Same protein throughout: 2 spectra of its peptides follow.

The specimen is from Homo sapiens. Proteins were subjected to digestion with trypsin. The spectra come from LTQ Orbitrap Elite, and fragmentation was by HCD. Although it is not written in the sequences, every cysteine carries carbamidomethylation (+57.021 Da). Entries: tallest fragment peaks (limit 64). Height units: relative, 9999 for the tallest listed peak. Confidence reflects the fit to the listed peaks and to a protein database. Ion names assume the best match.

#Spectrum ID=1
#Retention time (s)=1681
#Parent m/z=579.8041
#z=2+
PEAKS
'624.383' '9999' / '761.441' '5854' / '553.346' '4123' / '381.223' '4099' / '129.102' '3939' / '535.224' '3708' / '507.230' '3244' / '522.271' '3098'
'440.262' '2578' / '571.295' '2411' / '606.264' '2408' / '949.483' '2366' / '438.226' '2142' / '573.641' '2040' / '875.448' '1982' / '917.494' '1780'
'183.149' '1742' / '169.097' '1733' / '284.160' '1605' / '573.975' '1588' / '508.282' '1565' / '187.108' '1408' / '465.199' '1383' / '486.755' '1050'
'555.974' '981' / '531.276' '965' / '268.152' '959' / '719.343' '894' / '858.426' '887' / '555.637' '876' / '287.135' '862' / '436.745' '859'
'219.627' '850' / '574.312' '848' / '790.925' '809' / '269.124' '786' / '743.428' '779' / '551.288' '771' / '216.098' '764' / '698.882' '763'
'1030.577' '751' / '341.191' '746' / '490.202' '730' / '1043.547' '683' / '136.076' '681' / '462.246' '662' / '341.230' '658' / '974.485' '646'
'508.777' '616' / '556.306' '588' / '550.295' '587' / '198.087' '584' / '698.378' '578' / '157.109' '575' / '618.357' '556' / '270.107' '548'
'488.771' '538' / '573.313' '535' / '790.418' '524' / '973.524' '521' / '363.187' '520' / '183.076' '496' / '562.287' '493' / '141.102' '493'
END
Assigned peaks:
169.097,y2-H2O
183.076,b2
187.108,y2
198.087,int. SQ-H2O
216.098,int. SQ
269.124,int. ASQ-H2O
270.107,b3
284.160,y3
287.135,int. ASQ
341.230,int. ALR
381.223,y7++
436.745,y8-NH3++
438.226,b8++
440.262,y4
486.755,b9++
488.771,y9++
507.230,a5
522.271,b10++
535.224,b5
553.346,y5
571.295,precursor-NH3++
606.264,b6
624.383,y6
719.343,b7
761.441,y7
858.426,b8-NH3
875.448,b8
1043.547,b10
Best candidate: (pyro)-QASQHALRPAP
ID confidence: very strong
Other possibilities: -

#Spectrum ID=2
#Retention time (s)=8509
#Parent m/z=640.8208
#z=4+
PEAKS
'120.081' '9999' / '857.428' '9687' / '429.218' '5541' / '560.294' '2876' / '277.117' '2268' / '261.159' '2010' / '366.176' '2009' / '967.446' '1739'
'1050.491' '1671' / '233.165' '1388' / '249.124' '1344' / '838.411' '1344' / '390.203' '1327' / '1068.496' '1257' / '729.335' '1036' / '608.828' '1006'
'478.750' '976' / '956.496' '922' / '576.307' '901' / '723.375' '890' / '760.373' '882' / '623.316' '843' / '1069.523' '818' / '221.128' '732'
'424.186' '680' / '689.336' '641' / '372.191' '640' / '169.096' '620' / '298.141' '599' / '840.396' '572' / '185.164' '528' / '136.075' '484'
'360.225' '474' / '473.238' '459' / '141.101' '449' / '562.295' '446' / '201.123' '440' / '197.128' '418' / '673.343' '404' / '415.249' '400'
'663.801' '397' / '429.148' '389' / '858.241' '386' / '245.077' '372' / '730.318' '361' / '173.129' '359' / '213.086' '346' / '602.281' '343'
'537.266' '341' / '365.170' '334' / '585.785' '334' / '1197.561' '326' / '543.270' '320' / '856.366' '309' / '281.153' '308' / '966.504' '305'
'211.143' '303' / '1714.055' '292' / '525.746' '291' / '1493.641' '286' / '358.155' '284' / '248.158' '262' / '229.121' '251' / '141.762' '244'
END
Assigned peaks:
120.081,Imm-F
141.101,int. PA-CO
169.096,int. PA
197.128,int. VP
201.123,a2
211.143,int. PL
221.128,int. TF-CO
229.121,b2
233.165,int. LF-CO
245.077,int. DE
249.124,int. TF
261.159,int. LF
277.117,int. FE
298.141,int. PAE
360.225,int. FLV
366.176,b3
372.191,int. EFL-H2O
390.203,int. EFL
424.186,int. FEF
429.218,y7++
473.238,int. PLFD
478.750,y8++
525.746,b9-H2O++
537.266,int. FEFL
543.270,y4-NH3
560.294,y4
576.307,b5
602.281,int. PLFDE
608.828,y10++
663.801,b11-H2O++
673.343,y11++
689.336,y5
723.375,b6
760.373,y6
838.411,b7
840.396,y7-NH3
857.428,y7
956.496,y8
967.446,b8
1050.491,b9-H2O
1068.496,b9
1197.561,b10-H2O
Best candidate: DLHPLFDETFEFLVPAEPCRK
ID confidence: very strong
Other possibilities: -

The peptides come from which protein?
Protein unc-13 homolog D (UNC13D, Q70J99).

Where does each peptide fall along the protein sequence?
DLHPLFDETFEFLVPAEPCRK (974-994), QASQHALRPAP (1080-1090).

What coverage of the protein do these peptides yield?
3% of the sequence (32 out of 1090 residues).